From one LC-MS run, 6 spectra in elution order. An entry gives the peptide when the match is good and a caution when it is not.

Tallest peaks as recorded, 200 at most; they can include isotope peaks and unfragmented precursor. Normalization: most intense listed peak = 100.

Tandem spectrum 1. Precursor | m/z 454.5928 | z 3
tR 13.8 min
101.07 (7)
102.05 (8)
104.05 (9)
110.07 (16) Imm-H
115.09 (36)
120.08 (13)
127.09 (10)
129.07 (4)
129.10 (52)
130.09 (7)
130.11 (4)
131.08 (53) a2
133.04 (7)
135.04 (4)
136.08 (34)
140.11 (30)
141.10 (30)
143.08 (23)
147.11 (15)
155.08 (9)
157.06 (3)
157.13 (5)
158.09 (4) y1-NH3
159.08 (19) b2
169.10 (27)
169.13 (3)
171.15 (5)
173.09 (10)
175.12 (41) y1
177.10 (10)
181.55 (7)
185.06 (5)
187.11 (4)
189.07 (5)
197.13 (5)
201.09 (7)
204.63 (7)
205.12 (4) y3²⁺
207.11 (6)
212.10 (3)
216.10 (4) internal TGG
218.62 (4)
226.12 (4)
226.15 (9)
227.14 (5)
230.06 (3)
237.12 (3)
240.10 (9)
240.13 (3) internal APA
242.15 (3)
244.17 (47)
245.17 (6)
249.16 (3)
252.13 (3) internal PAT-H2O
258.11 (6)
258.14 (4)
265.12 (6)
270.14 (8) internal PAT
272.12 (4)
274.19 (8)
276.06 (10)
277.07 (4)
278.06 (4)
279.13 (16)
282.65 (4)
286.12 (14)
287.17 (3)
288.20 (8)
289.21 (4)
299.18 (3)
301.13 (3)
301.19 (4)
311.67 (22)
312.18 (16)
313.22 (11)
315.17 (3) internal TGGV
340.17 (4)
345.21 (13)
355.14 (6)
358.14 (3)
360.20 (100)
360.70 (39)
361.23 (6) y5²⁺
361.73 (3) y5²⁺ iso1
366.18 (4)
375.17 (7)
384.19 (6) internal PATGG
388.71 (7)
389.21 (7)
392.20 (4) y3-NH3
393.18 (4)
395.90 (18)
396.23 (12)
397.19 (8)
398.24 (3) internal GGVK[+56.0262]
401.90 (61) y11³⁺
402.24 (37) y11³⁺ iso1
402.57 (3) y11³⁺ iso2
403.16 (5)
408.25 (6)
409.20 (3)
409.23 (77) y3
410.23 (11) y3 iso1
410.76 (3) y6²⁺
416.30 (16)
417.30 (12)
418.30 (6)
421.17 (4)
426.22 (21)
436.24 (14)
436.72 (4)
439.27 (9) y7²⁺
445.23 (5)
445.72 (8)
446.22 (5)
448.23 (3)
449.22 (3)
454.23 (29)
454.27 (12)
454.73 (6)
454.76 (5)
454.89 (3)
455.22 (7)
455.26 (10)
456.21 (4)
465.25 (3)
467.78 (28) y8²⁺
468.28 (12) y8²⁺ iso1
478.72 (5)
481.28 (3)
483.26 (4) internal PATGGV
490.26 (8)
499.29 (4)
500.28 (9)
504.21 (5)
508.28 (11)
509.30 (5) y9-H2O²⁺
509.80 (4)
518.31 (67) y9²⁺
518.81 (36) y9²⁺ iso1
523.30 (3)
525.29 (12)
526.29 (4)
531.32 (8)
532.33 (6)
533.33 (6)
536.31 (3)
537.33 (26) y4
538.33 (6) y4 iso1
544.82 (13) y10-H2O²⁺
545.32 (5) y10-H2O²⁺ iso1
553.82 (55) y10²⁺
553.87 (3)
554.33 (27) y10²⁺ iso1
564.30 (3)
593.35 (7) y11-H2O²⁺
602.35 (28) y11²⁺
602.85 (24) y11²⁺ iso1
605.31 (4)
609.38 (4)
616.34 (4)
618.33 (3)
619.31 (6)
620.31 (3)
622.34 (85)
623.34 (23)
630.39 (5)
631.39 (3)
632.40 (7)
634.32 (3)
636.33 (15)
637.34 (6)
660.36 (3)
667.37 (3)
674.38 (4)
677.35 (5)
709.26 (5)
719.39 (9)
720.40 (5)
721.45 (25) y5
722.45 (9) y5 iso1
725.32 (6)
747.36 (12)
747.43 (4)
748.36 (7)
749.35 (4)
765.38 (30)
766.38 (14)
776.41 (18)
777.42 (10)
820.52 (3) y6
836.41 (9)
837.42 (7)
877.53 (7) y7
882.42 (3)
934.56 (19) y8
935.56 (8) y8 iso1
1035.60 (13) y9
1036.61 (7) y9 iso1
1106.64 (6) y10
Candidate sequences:
* SAPATGGVK[+56.0262]KPHR (0.80)
* SAPATGGVKK[+56.0262]PHR (0.10)
The doubt is over which residue is modified.

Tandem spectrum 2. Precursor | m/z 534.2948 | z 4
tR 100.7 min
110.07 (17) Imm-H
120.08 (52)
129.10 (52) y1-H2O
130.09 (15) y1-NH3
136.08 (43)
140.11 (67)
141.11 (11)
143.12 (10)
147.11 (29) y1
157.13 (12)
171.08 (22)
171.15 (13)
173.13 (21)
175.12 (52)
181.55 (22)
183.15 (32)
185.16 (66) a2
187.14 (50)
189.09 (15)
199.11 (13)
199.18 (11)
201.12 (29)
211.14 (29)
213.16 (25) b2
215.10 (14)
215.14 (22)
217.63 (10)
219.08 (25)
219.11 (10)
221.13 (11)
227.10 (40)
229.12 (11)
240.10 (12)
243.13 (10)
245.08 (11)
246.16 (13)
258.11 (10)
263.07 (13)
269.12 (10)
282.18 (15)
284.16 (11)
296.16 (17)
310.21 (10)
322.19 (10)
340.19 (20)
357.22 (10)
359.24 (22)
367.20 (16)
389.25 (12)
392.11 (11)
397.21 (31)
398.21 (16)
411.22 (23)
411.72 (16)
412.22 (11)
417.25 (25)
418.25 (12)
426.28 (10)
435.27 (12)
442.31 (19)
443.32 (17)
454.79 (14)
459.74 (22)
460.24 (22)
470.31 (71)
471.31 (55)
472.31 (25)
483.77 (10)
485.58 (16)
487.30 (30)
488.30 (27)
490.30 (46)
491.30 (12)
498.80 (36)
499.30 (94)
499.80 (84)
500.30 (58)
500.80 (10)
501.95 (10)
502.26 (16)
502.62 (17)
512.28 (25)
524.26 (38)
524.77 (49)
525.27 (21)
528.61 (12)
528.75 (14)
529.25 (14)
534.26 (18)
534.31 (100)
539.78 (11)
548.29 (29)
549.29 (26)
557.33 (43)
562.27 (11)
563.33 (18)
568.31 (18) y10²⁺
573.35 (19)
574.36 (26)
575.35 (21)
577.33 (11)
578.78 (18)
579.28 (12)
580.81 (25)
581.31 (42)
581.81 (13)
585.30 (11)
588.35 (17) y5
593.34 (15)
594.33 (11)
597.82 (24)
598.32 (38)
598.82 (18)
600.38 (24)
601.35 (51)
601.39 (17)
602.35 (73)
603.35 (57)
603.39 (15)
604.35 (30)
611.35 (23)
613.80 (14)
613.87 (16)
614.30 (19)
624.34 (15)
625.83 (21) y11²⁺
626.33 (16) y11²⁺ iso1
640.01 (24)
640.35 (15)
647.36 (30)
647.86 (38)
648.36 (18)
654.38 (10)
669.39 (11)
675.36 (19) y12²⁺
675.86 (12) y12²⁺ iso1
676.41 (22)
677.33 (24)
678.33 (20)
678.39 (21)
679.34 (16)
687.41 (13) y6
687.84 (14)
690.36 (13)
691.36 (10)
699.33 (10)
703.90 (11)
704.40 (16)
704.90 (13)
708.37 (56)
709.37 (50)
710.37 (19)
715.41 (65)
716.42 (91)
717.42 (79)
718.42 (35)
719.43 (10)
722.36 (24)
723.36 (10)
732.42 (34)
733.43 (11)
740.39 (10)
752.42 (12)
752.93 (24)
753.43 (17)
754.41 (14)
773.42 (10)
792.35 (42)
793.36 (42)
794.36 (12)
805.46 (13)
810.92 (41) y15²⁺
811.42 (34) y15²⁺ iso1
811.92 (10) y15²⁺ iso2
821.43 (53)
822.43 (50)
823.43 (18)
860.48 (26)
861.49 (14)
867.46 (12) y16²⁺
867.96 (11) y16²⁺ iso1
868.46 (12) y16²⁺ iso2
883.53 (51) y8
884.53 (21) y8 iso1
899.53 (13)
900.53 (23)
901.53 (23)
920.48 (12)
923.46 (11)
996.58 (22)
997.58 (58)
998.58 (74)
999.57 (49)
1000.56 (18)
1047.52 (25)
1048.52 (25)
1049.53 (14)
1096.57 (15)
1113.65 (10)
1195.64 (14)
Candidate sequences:
* LVTSIGDVVN[+0.9840]HDPVVGDRLK (0.90)
Modified residues: deamidation on N10; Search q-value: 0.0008; Species: Homo sapiens; Residues the ladder does not order: L1-V2, T3-S4, G6-V8, H11-D12, P13-V14, G16-L19

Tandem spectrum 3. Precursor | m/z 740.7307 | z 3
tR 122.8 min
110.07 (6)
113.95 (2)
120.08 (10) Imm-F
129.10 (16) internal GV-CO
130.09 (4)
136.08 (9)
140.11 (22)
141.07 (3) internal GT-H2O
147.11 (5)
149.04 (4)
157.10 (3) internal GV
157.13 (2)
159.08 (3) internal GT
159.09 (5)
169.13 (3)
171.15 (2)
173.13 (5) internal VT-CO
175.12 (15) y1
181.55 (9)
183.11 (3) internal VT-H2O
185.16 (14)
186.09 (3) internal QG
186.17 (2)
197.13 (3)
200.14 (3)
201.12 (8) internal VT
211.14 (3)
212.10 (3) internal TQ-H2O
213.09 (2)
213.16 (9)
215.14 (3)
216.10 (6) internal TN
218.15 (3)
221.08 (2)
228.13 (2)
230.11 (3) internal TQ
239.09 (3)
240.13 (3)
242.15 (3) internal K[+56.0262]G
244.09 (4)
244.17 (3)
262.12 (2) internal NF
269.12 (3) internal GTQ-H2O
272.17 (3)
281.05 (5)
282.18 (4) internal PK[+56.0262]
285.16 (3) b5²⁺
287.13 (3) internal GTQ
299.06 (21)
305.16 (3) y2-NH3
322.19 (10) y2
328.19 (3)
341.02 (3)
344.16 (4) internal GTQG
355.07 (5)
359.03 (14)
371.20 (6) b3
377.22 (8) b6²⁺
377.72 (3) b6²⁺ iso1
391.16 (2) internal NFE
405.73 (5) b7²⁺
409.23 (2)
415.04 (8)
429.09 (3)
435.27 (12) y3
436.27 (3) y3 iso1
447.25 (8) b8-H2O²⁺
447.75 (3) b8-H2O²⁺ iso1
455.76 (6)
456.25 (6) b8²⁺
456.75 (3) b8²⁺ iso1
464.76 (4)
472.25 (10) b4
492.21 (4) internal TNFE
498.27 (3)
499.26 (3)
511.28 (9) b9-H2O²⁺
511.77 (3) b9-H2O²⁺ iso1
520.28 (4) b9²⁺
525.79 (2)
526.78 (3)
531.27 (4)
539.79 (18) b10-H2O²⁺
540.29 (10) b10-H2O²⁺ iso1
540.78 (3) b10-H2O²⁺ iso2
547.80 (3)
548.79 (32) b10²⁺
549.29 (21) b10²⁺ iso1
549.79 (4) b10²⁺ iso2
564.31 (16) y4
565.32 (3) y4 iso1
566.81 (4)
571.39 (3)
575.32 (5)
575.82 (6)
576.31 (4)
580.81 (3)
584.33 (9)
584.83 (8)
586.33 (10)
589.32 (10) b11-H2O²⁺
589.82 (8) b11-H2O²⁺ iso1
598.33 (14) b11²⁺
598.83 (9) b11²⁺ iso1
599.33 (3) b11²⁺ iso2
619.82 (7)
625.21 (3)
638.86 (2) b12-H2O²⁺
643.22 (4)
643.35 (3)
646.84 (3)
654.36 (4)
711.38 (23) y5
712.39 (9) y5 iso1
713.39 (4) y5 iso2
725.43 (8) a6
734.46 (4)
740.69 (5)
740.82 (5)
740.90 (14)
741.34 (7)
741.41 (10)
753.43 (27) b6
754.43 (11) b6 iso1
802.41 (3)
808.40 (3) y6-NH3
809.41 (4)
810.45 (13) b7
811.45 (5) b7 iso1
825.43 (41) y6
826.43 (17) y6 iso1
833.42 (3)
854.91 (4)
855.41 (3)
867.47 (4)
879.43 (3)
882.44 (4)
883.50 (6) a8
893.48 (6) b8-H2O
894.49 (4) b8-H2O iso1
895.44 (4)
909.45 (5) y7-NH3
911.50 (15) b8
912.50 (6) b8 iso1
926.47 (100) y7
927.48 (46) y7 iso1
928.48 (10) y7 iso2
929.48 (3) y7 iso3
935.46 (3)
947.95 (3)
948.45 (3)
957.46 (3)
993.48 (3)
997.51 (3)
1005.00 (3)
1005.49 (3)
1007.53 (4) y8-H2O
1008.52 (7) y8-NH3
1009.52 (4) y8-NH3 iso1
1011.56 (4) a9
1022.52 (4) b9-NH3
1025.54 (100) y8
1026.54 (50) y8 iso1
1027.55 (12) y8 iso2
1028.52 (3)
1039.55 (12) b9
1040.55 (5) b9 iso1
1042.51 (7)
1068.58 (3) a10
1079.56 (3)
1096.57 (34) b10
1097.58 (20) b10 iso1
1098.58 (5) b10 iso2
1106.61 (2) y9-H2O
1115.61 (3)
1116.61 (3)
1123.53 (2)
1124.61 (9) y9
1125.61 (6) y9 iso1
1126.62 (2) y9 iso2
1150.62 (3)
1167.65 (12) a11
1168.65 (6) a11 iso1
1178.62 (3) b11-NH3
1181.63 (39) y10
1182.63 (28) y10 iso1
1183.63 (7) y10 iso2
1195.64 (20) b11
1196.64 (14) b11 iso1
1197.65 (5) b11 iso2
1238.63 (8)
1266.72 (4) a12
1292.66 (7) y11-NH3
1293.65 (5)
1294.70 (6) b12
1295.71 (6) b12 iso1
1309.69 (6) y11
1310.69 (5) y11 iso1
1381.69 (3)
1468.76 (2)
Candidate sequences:
* VDRTPK[+56.0262]GTQGVVTNFEIFR (0.90)
Modified residues: propionylation on K6; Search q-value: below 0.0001; Species: Homo sapiens; Residues the ladder does not order: V1-R3

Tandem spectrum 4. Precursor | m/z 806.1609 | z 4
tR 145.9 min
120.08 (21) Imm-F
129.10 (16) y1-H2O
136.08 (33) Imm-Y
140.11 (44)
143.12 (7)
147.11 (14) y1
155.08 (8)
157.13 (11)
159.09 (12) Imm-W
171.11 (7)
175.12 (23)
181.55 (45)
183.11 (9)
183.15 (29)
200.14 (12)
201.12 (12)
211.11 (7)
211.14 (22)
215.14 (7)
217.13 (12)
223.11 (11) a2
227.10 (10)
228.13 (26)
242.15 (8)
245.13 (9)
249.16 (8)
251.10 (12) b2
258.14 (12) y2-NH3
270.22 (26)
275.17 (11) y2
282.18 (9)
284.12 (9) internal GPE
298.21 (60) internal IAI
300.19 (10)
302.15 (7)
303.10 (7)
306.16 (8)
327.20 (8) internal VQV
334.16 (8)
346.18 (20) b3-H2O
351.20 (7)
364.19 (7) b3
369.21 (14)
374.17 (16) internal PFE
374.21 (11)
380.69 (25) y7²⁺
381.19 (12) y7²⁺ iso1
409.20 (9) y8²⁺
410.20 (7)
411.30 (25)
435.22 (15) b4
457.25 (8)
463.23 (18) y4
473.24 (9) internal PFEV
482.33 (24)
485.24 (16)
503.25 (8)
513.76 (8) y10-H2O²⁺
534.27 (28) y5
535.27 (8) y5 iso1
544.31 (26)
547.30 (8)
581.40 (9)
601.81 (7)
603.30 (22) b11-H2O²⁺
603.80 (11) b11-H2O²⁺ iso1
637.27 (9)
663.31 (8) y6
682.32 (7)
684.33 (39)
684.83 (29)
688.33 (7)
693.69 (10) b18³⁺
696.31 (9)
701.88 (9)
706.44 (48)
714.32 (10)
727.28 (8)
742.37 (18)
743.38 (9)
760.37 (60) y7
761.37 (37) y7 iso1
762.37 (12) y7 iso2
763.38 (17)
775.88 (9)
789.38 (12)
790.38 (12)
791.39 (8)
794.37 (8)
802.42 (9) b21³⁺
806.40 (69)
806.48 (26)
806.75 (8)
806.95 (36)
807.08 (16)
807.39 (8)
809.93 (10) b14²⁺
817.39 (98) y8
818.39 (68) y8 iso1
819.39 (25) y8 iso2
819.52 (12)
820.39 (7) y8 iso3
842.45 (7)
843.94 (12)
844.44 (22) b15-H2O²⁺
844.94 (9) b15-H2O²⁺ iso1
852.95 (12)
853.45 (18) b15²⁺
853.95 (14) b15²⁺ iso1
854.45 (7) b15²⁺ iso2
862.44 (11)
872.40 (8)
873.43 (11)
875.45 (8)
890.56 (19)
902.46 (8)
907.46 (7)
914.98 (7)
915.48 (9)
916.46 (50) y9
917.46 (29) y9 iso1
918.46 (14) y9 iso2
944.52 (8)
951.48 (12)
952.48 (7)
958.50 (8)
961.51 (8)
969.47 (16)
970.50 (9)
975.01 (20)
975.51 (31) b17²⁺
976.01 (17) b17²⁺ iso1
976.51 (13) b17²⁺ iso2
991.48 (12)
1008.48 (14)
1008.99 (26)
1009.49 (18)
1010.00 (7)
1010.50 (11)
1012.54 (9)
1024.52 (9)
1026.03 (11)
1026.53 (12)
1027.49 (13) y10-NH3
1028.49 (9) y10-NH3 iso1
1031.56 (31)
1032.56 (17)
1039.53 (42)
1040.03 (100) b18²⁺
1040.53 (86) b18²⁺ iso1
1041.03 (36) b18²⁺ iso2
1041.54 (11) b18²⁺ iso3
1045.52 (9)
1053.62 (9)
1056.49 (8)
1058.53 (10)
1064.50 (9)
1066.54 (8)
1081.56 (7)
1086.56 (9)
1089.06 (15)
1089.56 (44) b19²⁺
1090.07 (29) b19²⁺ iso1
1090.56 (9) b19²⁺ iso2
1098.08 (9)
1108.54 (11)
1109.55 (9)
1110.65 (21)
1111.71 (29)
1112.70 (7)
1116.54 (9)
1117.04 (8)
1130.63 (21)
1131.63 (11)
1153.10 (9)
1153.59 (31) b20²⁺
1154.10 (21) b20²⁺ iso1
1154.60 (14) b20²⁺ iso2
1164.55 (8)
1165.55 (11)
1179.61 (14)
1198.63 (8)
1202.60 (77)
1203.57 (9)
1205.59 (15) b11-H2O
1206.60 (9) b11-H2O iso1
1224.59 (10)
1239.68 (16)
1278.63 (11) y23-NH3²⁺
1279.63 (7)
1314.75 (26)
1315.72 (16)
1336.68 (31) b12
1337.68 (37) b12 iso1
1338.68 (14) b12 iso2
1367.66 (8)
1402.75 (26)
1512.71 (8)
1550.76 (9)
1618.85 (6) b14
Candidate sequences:
* YSIAITWGGHHIPK[+57.0215]SPFEVQVGPEAGMQK (0.70)

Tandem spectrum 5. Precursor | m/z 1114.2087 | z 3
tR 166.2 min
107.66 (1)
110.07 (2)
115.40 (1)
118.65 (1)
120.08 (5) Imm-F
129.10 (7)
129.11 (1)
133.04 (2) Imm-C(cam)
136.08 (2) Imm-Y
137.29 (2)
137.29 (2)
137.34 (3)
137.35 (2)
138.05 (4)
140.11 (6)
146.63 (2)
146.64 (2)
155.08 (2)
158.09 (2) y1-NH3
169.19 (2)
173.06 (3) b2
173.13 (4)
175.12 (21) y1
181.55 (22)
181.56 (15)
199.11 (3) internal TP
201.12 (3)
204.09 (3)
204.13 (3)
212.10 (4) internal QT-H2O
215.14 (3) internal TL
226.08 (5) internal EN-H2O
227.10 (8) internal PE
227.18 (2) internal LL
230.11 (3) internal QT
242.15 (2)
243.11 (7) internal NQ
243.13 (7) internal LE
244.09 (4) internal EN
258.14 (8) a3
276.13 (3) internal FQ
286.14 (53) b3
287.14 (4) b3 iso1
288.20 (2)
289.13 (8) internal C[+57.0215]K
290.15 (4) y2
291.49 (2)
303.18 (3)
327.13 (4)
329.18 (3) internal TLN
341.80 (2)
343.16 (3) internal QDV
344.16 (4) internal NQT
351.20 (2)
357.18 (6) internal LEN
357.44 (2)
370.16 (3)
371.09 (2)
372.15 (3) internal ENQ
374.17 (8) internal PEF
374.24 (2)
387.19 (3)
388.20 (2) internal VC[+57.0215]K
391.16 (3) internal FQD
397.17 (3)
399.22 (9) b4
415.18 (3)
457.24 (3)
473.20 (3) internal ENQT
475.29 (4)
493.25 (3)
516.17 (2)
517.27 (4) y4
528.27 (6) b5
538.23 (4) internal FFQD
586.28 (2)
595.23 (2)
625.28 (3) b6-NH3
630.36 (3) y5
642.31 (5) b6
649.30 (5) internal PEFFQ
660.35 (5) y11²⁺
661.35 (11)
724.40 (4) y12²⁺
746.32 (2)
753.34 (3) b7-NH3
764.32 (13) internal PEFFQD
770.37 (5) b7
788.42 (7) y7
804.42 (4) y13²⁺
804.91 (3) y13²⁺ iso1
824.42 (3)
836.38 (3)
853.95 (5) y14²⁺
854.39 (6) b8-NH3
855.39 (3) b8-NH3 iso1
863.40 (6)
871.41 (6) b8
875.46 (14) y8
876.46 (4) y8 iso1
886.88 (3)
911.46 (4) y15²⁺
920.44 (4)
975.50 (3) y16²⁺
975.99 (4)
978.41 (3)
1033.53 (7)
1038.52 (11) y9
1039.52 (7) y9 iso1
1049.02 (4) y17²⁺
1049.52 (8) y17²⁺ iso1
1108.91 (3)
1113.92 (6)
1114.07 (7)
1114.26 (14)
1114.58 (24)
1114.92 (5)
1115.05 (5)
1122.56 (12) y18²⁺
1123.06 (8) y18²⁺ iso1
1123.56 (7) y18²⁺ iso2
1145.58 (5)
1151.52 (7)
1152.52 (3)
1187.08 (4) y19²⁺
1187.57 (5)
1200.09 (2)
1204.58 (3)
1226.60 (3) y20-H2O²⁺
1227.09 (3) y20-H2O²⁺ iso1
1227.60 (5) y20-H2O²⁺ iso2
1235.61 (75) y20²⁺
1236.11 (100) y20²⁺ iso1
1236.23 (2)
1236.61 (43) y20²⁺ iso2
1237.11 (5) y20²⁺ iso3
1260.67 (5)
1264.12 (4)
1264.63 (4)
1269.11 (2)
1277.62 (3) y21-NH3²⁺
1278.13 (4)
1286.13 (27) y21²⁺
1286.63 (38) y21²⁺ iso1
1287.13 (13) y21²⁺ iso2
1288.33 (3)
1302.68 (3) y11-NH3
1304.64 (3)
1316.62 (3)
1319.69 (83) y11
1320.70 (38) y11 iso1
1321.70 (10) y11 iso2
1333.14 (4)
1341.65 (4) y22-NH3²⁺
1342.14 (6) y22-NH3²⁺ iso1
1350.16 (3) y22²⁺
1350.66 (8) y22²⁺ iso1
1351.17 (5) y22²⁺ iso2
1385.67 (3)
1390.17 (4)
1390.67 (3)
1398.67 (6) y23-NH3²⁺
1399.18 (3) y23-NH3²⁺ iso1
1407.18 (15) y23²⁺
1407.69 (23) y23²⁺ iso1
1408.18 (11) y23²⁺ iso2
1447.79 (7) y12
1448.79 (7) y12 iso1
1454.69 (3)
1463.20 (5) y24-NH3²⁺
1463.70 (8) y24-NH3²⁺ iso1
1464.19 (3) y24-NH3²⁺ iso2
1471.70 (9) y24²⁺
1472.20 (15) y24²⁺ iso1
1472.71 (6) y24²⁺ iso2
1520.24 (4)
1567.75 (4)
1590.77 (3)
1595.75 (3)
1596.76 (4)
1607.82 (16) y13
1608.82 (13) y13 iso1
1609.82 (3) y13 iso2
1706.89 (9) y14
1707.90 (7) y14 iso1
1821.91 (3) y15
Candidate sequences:
* DGLLENQTPEFFQDVC[+57.0215]KPK[+56.0262]YSGTLNLDR (0.85)
Modified residues: carbamidomethylation on C16 and propionylation on K19; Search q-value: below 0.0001; Species: Homo sapiens; Residues the ladder does not order: D1-G2, P18-K19, G22-T23, N25-L26

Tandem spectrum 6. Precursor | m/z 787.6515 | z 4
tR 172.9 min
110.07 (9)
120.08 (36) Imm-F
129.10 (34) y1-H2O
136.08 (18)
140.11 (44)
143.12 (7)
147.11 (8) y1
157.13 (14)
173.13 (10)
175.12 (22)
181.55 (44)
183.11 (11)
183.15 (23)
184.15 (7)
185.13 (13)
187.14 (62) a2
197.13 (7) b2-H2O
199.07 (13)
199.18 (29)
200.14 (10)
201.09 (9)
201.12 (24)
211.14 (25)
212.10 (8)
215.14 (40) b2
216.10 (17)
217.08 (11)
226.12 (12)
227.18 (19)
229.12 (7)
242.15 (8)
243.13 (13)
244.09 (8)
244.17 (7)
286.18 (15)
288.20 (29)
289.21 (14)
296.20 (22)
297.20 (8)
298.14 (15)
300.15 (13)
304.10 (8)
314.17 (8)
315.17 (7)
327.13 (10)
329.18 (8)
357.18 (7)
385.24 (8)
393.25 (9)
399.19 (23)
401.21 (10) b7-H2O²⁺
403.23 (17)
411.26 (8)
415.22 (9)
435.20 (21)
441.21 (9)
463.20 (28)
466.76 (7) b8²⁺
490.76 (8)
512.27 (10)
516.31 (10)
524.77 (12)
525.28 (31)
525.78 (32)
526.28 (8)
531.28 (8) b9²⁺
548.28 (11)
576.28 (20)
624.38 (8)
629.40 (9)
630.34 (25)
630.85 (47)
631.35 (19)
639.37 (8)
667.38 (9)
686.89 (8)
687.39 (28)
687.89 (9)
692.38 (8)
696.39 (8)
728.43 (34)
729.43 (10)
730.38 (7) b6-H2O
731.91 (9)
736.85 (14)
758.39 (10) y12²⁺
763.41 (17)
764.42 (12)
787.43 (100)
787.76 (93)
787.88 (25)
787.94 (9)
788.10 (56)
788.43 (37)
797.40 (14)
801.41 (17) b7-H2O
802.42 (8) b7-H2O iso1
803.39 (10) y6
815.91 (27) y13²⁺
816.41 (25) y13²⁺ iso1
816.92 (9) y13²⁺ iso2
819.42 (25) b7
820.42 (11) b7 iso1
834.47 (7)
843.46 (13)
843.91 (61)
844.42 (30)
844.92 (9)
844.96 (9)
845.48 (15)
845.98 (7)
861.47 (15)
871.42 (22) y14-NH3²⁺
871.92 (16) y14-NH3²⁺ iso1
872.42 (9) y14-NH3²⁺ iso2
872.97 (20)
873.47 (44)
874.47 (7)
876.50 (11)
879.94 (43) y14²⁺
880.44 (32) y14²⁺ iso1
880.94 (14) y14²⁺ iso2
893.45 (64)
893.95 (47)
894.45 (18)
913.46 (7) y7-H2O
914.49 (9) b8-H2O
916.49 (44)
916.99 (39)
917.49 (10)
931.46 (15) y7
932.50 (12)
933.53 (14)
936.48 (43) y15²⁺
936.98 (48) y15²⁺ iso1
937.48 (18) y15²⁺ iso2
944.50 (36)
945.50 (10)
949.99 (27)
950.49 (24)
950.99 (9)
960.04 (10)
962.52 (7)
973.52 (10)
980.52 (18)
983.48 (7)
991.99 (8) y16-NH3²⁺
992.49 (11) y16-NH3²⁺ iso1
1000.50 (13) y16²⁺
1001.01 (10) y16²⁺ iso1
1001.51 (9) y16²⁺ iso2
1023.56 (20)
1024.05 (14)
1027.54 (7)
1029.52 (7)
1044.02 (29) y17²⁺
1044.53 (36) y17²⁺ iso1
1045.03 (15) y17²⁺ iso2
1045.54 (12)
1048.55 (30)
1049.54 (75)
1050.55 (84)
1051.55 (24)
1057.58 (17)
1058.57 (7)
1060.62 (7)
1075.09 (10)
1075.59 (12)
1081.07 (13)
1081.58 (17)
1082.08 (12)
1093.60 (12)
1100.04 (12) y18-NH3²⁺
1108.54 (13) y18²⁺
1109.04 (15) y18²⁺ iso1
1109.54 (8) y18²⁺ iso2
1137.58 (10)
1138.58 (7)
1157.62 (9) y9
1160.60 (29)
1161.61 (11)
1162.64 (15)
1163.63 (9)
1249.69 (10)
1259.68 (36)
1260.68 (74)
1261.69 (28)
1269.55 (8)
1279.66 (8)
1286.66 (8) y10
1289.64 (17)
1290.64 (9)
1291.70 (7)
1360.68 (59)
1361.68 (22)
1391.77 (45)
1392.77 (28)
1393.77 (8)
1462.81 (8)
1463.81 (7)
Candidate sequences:
* LTK[+56.0262]DFSALESQLQDTQELLQEENRQK (0.40)

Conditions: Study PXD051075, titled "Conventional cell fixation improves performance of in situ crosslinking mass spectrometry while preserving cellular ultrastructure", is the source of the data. Species listed for the study: Escherichia coli and Homo sapiens. The digest was prepared with trypsin. The mass spectrometer used was Orbitrap Eclipse, with HCD as the fragmentation method.